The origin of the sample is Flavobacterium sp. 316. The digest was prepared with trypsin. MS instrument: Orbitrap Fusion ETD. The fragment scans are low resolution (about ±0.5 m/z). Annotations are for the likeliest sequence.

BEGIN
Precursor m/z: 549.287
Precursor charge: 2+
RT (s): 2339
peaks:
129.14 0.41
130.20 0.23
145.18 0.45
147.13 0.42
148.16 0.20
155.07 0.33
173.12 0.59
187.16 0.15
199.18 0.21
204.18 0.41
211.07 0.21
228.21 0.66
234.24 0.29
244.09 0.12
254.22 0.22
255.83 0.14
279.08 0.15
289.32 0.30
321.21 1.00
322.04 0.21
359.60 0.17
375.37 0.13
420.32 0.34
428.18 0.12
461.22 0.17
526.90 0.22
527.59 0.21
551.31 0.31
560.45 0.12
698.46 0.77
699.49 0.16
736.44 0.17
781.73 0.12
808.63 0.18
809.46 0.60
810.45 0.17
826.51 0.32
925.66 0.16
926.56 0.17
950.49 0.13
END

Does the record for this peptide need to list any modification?
No, none to report.

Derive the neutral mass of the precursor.
In daltons, 1096.559, from (m/z − 1.00728) × 2.

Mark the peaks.
321.21 [y3]; 698.46 [y6]; 809.46 [y7-NH3]; 173.12 [b2]; 145.18 [a2]; 147.13 [y1]; 129.14 [y1-H2O]; 420.32 [y4]; 155.07 [b2-H2O]; 826.51 [y7]; 551.31 [y5]; 234.24 [y2]; 254.22 [b3-H2O]; 810.45 [y7-NH3 M+1]; 699.49 [y6 M+1]; 925.66 [y8]; 244.09 [a3]

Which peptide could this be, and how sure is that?
ATVQFMVSSK 0.99

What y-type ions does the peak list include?
y1, y2, y3, y4, y5, y6, y7 and y8.